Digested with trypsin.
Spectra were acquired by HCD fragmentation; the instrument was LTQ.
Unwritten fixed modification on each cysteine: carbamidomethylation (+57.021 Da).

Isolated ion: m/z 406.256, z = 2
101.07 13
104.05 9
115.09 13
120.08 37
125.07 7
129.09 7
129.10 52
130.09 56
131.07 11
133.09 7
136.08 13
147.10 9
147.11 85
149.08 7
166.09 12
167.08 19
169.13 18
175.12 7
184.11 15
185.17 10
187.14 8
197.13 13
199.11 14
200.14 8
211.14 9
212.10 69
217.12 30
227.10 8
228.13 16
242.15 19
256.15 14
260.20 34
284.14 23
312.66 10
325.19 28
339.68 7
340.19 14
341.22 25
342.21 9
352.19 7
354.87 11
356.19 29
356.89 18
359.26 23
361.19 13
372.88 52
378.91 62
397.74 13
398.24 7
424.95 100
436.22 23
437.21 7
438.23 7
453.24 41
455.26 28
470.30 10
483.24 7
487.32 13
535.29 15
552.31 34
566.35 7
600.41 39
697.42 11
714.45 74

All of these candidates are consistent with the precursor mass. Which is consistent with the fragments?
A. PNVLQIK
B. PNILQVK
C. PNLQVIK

The peptide is PNLQVIK (C). b and y ion matches: 6 for A, 6 for B and 10 for C.

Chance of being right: 98%
Matched peaks: imm. Q (101.07); y1-18 (129.10); y1-17 (130.09); y1 (147.11); a2 (184.11); int(NL-28) (200.14); b2 (212.10); int(NL) (228.13); int(LQ) (242.15); y2 (260.20); b3 (325.19); int(LQV) (341.22); int(NLQ) (356.19); y3 (359.26); parent-17^2 (397.74); b4-17 (436.22); b4 (453.24); int(NLQV) (455.26); y4-17 (470.30); y4 (487.32); b5-17 (535.29); b5 (552.31); y5 (600.41); y6-17 (697.42); y6 (714.45)